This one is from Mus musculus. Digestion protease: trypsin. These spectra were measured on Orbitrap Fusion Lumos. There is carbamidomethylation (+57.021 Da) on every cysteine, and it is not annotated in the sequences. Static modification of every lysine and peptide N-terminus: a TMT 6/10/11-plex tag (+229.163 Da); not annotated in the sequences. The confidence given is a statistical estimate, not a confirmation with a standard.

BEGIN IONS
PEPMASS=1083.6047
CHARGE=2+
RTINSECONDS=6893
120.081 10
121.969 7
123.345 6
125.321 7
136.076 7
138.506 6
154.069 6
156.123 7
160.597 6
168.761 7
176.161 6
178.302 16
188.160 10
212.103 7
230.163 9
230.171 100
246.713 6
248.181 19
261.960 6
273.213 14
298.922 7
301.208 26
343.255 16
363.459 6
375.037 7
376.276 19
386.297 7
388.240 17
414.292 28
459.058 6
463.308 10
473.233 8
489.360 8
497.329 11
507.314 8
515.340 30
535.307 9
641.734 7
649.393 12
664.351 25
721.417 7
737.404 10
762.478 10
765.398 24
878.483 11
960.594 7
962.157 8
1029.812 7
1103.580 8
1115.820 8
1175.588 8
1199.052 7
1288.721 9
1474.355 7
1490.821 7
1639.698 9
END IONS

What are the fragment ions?
120.081 [imm. F] | 230.171 [whole tag] | 273.213 [a1] | 301.208 [b1] | 376.276 [y1] | 388.240 [b2] | 489.360 [y2] | 507.314 [a3] | 535.307 [b3] | 649.393 [y3] | 664.351 [b4] | 737.404 [a5] | 762.478 [y4] | 765.398 [b5] | 878.483 [b6] | 1288.721 [y9]

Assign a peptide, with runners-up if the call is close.
ASFETLPNISDLCLK
Confidence: 99%
Also possible: none close

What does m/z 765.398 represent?
Assignment for m/z 765.398: b5, i.e. the first 5 residues (ASFET), charge 1+.

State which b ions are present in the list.
b1, b2, b3, b4, b5 and b6.

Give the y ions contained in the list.
y1, y2, y3, y4 and y9.

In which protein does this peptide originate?
Mitochondrial fission regulator 1-like (Mtfr1l, Q9CWE0), residues 37 to 51.